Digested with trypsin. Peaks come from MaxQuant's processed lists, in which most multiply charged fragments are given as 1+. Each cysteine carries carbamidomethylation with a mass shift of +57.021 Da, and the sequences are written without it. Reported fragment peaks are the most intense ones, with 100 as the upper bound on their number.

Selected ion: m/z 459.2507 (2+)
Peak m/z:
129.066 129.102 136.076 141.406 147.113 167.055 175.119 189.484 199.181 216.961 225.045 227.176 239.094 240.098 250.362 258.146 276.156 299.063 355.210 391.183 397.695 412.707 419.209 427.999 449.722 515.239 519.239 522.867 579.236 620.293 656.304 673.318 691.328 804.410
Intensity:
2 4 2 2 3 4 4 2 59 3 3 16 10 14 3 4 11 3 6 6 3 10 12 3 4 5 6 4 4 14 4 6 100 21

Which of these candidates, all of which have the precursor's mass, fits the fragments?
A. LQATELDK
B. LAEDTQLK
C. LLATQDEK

C fits best. The matched b and y ions number 2 for A, 2 for B and 8 for C.

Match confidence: very strong
Peak labels: 129.102 -> y1-H2O, 147.113 -> y1, 199.181 -> a2, 227.176 -> b2, 258.146 -> y2-H2O, 276.156 -> y2, 391.183 -> y3, 519.239 -> y4, 620.293 -> y5, 673.318 -> y6-H2O, 691.328 -> y6, 804.410 -> y7